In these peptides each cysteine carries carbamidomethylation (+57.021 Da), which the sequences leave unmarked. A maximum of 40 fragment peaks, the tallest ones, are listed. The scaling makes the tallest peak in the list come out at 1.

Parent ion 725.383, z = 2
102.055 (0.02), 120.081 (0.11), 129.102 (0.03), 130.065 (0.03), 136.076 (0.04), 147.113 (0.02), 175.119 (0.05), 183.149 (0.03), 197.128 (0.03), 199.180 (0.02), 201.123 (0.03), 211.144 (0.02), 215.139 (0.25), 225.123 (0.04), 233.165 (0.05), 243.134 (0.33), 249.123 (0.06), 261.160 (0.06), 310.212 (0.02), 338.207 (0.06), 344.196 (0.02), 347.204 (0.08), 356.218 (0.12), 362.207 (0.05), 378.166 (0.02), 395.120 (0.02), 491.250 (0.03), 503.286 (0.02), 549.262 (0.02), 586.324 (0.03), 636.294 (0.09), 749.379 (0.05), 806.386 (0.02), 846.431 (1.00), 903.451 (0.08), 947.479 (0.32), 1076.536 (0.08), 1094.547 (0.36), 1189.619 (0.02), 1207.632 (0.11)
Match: QSKIEM[Oxidation]LTIENK
Certainty: probable
Mods: oxidation on M6 | Elemental formula: C61H108N16O22S | Theoretical neutral mass: 1448.7545 Da | Bond coverage: 6 of 11 | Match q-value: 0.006 | Protein match: Uncharacterized protein LOC142175983 (LOC142175983, A0AC58TPF2)
Peak annotations:
imm E: 102.055
y1-H2O: 129.102
y1: 147.113
y2: 261.160
b3: 344.196
y4: 503.286
b5: 586.324
b7: 846.431
b8: 947.479
b10: 1189.619

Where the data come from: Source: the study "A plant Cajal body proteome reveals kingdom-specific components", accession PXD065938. Material from Nicotiana benthamiana was analysed. Sample conditions: material: leaf; extract: streptavidin-enriched biotinylated proteins; treatment: biotin labelling; method: Q Exactive HF, top7; pooled peak list. Digested with trypsin. These are deconvoluted peaks, so an ion of higher charge, the precursor included, can appear at its 1+ m/z.